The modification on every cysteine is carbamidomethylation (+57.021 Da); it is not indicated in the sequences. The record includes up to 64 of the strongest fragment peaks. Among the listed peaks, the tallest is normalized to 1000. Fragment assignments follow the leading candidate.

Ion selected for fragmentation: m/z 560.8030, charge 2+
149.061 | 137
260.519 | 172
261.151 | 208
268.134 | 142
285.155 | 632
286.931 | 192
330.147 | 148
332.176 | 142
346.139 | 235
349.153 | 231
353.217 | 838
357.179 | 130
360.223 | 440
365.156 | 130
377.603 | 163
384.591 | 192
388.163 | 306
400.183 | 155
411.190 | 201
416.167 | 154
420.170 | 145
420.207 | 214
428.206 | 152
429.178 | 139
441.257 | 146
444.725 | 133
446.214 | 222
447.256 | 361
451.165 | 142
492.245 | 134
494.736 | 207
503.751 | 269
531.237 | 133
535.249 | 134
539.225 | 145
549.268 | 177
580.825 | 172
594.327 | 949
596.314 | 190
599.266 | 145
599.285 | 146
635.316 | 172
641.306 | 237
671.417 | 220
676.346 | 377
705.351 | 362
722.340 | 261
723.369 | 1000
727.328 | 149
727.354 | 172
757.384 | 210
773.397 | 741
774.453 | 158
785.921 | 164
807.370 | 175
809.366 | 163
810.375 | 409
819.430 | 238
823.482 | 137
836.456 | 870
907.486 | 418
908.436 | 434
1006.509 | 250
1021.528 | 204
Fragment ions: 261.151 is y2, 268.134 is b3-NH3, 285.155 is b3, 360.223 is y3, 447.256 is y4, 594.327 is y5, 705.351 is y6-H2O, 723.369 is y6, 819.430 is y7-NH3, 836.456 is y7, 907.486 is y8, 1021.528 is y9
First choice: VNALEFSVNK (prob. 0.99)
PTMs: none; Molecular formula: C50H81N13O16; Monoisotopic mass: 1119.5924 Da; Error: -0.9 ppm; Share of listed intensity explained: 34%; Bond coverage: 8 of 9; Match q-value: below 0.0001; Precursor neutral mass: 1119.591 Da

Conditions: Biological source: Schizosaccharomyces pombe 927. The sample: material: mitochondria; extract: anti-cMyc immunoprecipitate. Protein cleavage by trypsin. Data were collected on timsTOF Pro.